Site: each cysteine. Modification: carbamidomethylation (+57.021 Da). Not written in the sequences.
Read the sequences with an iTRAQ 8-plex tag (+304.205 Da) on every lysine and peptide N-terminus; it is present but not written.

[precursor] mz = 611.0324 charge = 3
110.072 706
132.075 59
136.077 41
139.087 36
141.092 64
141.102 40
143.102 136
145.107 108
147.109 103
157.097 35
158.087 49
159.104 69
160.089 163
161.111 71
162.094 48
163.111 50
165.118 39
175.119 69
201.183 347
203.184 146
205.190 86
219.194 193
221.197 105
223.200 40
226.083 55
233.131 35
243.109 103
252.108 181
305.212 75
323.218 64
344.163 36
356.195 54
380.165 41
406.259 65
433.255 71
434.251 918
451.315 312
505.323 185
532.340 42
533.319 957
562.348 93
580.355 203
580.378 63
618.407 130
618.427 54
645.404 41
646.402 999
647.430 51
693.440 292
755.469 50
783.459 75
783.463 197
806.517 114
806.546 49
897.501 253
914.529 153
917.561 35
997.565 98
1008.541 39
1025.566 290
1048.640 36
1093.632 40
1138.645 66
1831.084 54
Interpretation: EVIHNQLLEK
Estimated confidence: 99%
Modified residues: only the fixed ones
Molecular formula: C68[13C]14H139N21[15N]2O23
Precursor error: -3.9 ppm
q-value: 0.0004
From protein: Prefoldin subunit 1 (Pfdn1, Q9CWM4)
Location: 74-83
Stretches of unproven order: none
Interpreted peaks:
m/z 110.072: immonium H
m/z 243.109: internal NQ
m/z 252.108: internal HN
m/z 305.212: cleaved tag
m/z 380.165: internal HNQ
m/z 406.259: a1
m/z 434.251: b1
m/z 451.315: y1
m/z 505.323: a2
m/z 533.319: b2
m/z 562.348: y2-H2O
m/z 580.355: y2
m/z 618.407: a3
m/z 646.402: b3
m/z 693.440: y3
m/z 755.469: a4
m/z 783.463: b4
m/z 806.517: y4
m/z 897.501: b5
m/z 917.561: y5-NH3
m/z 997.565: a6
m/z 1008.541: b6-NH3
m/z 1025.566: b6
m/z 1138.645: b7
m/z 1831.084: p

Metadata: The origin of the sample is Mus musculus. Conditions of this sample: material: cultured fibroblast cells; time: 24 h treatment; medium: DMEM with 10% fetal bovine serum; mixed in run: normal NIH-3T3 and Ras-transformed NIH-3T3 cells treated with vehicle (DMSO), geldanamycin, PU-H71 or pochoxime A. The peptides result from digestion with trypsin. The data come from TripleTOF 5600.